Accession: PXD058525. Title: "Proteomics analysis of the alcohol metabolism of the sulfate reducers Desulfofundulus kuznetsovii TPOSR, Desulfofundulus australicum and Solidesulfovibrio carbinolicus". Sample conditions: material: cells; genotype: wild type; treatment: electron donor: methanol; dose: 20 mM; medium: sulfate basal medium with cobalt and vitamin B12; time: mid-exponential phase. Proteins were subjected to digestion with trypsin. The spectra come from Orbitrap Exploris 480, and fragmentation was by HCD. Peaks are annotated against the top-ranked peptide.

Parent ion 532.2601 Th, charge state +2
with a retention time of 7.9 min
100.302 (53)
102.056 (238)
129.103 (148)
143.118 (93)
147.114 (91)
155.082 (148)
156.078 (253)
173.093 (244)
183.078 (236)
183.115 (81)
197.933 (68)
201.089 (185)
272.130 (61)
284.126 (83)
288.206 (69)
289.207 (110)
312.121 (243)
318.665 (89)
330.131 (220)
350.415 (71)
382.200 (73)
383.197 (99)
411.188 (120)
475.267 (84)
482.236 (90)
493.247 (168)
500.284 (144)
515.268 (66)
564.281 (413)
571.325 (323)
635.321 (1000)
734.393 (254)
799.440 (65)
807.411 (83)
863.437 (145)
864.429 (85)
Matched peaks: y6 (635.321), y5 (564.281), y6-CH4SO (571.325), y7 (734.393), a2 (173.093), b3-H2O (312.121), a1 (102.056), b2-H2O (183.078), b3 (330.131), b2 (201.089), y4 (493.247), y1-H2O (129.103), y8 (863.437), y5-CH4SO (500.284), b4-H2O (411.188), y1 (147.114), y8-CH4SO (799.440)
Leading candidate: EAEVAAM(ox)QAK (very high)
Modifications: oxidation on M7
Molecular formula: C43H74N12O17S
Error: +3.8 ppm
Share of listed intensity explained: 71%
Cleavages seen: 6 of 9
Precursor neutral mass: 1062.506 Da